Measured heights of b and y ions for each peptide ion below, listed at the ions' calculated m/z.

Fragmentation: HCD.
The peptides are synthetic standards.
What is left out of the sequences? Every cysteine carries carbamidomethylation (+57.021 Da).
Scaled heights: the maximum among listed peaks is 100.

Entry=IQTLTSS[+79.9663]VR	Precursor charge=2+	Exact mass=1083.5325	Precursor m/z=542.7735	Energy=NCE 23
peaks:
175.1190; I=5 <y1>
242.1499; I=66 <b2>
274.1874; I=6 <y2>
343.1976; I=16 <b3>
441.1857; I=3 <y3>
456.2816; I=3 <b4>
486.2315; I=11 <y8^2>
528.2178; I=8 <y4>
557.3293; I=2 <b5>
629.2654; I=22 <y5>
644.3614; I=6 <b6>
742.3495; I=18 <y6>
843.3972; I=100 <y7>
971.4557; I=2 <y8>

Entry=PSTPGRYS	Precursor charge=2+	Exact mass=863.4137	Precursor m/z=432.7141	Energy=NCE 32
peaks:
185.0921; I=21 <b2>
286.1397; I=4 <b3>
290.1479; I=25 <y5^2>
383.1925; I=7 <b4>
482.2358; I=11 <y4>
579.2885; I=100 <y5>
680.3362; I=35 <y6>
767.3682; I=77 <y7>

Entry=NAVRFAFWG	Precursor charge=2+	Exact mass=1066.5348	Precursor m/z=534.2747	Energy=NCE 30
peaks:
186.0873; I=9 <b2>
262.1186; I=29 <y2>
285.1557; I=4 <b3>
330.1848; I=2 <b6^2>
409.1870; I=2 <y3>
441.2568; I=5 <b4>
496.7587; I=4 <b8^2>
588.3253; I=3 <b5>
659.3624; I=23 <b6>
783.3937; I=8 <y6>
806.4308; I=100 <b7>
882.4621; I=13 <y7>
953.4992; I=2 <y8>

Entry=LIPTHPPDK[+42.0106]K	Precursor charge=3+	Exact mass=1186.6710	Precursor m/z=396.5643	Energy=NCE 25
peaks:
147.1128; I=2 <y1>
227.1754; I=14 <b2>
313.6790; I=10 <y5^2>
317.2183; I=21 <y2>
382.2085; I=27 <y6^2>
432.2453; I=1 <y3>
432.7323; I=7 <y7^2>
481.2587; I=100 <y8^2>
529.2980; I=7 <y4>
537.8007; I=2 <y9^2>
626.3508; I=72 <y5>
763.4097; I=7 <y6>
864.4574; I=2 <y7>

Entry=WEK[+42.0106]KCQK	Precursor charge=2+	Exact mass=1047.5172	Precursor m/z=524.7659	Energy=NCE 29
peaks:
147.1128; I=60 <y1>
316.1292; I=26 <b2>
367.2049; I=36 <y5^2>
431.7262; I=16 <y6^2>
435.2020; I=29 <y3>
486.2347; I=11 <b3>
563.2970; I=37 <y4>
733.4025; I=100 <y5>
862.4451; I=50 <y6>

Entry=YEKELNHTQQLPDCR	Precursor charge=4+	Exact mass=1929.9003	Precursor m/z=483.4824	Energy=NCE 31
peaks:
175.1190; I=3 <y1>
274.1183; I=19 <y4^2>
293.1132; I=9 <b2>
335.1496; I=62 <y2>
381.8525; I=5 <b9^3>
421.2082; I=3 <b3>
424.5387; I=2 <b10^3>
450.1765; I=11 <y3>
457.7220; I=2 <b7^2>
508.2458; I=6 <b8^2>
547.2293; I=100 <y4>
550.2507; I=5 <b4>
572.2751; I=25 <b9^2>
636.3044; I=28 <b10^2>
660.3134; I=2 <y5>
663.3348; I=1 <b5>
692.8464; I=1 <b11^2>
914.4366; I=2 <b7>
1015.4843; I=2 <b8>
1143.5430; I=1 <b9>